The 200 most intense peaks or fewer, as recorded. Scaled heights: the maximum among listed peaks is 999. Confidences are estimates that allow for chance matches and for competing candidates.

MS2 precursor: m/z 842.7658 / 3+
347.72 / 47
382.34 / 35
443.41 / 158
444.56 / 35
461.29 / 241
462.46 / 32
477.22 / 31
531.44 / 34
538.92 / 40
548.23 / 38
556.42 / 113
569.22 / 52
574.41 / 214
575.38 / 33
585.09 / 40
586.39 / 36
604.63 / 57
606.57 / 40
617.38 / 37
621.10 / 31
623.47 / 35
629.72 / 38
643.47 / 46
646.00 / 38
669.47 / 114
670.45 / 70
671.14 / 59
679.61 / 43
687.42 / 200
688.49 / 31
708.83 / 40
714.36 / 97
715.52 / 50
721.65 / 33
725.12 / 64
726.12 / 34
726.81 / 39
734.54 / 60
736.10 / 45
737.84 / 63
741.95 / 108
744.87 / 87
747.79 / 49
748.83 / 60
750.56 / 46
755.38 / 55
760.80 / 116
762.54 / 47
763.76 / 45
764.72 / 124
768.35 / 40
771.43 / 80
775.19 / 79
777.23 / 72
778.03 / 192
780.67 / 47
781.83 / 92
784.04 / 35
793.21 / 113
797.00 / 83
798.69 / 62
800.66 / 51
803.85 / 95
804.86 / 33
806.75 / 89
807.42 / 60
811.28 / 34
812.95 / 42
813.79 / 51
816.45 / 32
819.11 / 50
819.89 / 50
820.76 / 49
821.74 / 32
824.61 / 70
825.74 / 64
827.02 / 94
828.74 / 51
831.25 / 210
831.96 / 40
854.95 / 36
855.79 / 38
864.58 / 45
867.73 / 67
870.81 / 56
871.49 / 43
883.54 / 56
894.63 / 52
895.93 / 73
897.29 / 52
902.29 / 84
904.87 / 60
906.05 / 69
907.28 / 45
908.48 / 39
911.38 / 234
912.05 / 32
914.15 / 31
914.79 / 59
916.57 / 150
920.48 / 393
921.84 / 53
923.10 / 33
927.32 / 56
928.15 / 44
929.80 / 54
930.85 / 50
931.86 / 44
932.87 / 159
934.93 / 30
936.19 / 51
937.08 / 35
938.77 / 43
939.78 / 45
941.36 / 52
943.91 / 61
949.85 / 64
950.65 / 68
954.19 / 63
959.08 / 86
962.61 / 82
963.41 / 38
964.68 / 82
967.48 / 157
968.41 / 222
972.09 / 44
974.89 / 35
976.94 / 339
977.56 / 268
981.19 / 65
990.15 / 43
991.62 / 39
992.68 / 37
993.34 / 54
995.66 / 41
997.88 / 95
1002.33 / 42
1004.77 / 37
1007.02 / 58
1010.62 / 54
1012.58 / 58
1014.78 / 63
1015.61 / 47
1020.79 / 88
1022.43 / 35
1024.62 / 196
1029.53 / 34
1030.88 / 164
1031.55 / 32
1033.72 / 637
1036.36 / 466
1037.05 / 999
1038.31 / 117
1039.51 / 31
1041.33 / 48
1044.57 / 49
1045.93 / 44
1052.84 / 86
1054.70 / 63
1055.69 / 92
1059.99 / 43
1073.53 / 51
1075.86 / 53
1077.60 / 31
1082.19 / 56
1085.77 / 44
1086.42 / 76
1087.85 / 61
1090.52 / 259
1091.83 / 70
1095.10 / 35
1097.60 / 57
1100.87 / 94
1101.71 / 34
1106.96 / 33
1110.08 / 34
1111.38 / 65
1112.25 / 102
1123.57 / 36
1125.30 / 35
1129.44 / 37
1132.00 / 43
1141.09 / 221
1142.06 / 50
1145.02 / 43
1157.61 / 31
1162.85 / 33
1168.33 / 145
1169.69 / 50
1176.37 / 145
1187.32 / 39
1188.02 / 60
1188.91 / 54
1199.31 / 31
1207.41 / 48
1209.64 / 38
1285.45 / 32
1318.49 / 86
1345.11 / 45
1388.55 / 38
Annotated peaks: y4+ = 461.29, y5+ +L = 574.41, y6+ +L = 687.42, y14++ = 744.87, y20++ = 1037.05, b9+ = 967.48, b16++ = 806.75, b18++ +NI = 920.48, b19++ +L = 976.94, b20++ +L = 1033.72, b21++ +N = 1090.52, y5-H2O+ = 556.42, y6-H2O+ = 669.47, b20-H2O++ = 1024.62, y4+ isotope = 462.46, y5+ isotope = 575.38, y6+ isotope = 688.49
Sequences that fit:
1. IDSHLAC[Carbamidomethyl]AVAGIMSDANILLNTAR, probability 99%
Error: +1.0 ppm; Intensity explained: 26%; Bonds covered: 8 of 23; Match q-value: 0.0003; Observed mass: 2525.276 Da; Order not shown by the fragments: I1-H4, L5-V9, G11-A16, N17-I18, T22-R24

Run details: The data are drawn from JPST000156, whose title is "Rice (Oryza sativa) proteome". The sample under study is from Oryza sativa. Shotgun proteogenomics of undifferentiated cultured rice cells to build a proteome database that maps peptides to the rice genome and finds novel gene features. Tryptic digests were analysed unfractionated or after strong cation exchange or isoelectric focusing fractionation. Enzyme: trypsin. The data come from LTQ Orbitrap. MS2 resolution: low (0.5 m/z tolerance).